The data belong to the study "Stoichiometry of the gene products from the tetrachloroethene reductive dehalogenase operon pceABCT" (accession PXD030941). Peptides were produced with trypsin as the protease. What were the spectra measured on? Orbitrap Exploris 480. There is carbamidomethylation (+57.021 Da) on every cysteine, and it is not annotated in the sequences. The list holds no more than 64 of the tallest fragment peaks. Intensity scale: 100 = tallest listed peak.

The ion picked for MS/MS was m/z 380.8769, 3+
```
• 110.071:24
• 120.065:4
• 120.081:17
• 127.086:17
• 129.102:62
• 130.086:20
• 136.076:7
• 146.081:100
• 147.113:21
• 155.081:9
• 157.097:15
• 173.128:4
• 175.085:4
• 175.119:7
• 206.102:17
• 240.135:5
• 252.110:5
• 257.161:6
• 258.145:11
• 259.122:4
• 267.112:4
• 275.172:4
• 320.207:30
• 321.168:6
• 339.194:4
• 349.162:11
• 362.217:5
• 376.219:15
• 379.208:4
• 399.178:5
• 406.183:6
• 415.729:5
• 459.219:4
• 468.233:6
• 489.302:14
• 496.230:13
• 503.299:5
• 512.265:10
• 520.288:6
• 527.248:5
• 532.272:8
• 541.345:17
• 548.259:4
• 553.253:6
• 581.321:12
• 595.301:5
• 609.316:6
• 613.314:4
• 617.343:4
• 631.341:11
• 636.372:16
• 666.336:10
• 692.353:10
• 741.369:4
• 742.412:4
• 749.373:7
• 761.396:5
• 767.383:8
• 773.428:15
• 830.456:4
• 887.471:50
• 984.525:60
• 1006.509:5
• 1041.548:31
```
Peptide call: VGPGGHFLTQK, very strong
Mods: none
Formula: C52H81N15O14
Monoisotopic mass: 1139.6087 Da
Error: +0.1 ppm
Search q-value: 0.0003
Precursor neutral mass: 1139.609 Da
Order not fixed by the main ion series: none
Matched peaks: 110.071 = Imm-H | 120.081 = Imm-F | 127.086 = internal-GP-CO | 129.102 = a2 | 130.086 = y1-NH3 | 147.113 = y1 | 155.081 = internal-GP | 157.097 = b2 | 252.110 = internal-GGH | 257.161 = y2-H2O | 258.145 = y2-NH3 | 275.172 = y2 | 349.162 = internal-PGGH | 376.219 = y3 | 399.178 = internal-GGHF | 415.729 = y7 2+ | 489.302 = y4 | 496.230 = internal-PGGHF | 609.316 = internal-PGGHFL | 636.372 = y5 | 773.428 = y6 | 830.456 = y7 | 887.471 = y8 | 984.525 = y9 | 1041.548 = y10